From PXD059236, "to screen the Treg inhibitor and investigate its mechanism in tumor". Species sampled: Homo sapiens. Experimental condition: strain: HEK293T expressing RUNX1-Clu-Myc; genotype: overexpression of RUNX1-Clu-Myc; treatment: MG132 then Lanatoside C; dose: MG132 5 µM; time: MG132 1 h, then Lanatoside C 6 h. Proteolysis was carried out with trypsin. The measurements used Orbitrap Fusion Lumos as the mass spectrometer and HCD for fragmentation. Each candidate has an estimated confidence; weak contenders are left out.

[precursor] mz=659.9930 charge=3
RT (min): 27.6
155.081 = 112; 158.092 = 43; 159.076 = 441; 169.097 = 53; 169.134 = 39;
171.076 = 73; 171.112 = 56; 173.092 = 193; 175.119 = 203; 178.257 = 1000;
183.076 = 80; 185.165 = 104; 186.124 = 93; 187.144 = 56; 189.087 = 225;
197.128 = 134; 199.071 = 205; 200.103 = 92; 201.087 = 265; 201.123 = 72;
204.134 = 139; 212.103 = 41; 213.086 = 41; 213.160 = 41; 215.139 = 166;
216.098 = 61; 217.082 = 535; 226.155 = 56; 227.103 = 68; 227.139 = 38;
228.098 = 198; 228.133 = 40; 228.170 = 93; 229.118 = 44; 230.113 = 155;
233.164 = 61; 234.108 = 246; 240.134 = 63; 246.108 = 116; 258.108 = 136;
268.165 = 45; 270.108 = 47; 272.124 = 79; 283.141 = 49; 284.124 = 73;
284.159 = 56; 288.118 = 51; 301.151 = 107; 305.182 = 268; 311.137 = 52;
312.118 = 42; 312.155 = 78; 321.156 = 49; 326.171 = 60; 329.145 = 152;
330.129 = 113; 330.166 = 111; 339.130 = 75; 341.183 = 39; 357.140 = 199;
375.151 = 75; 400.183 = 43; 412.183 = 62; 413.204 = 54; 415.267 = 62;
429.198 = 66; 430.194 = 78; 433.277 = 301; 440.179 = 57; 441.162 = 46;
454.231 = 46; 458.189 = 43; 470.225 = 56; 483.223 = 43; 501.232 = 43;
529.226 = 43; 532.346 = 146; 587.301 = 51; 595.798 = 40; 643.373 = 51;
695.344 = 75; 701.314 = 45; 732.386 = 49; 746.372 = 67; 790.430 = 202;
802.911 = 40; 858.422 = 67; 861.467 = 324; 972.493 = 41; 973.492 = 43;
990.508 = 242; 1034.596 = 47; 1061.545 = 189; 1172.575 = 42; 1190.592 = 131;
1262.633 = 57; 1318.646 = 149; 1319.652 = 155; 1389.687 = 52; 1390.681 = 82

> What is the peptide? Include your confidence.
- SASELTAGAEAEAEEVKTGK, very high

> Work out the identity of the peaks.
[(159.076, "b2"), (186.124, "y2-H2O"), (200.103, "internal AGA"), (204.134, "y2"), (212.103, "internal TAG-H2O"), (228.098, "b3-H2O"), (230.113, "internal TAG"), (246.108, "b3"), (258.108, "internal GAE"), (270.108, "internal ASE-H2O"), (272.124, "internal AEA"), (288.118, "internal ASE"), (301.151, "internal TAGA"), (305.182, "y3"), (312.118, "internal EAE-H2O"), (312.155, "internal SEL-H2O"), (329.145, "internal AGAE"), (330.129, "internal EAE"), (330.166, "internal SEL"), (357.140, "b4-H2O"), (375.151, "b4"), (415.267, "y4-H2O"), (429.198, "internal AEEV"), (433.277, "y4"), (470.225, "b5-H2O"), (532.346, "y5"), (595.798, "y11 2+"), (643.373, "y6-H2O"), (695.344, "y14 2+"), (790.430, "y7"), (858.422, "y17-NH3 2+"), (861.467, "y8"), (972.493, "y9-H2O"), (973.492, "y9-H2O 13C"), (990.508, "y9"), (1061.545, "y10"), (1172.575, "y11-H2O"), (1190.592, "y11"), (1318.646, "y13"), (1319.652, "y13 13C"), (1389.687, "y14"), (1390.681, "y14 13C")]

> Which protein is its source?
Testis-specific Y-encoded-like protein 1 (TSPYL1, Q9H0U9), residues 140 to 159.

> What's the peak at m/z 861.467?
The peak at m/z 861.467 is the ion y8, which here means the last 8 residues (AEEVKTGK), charge 1+.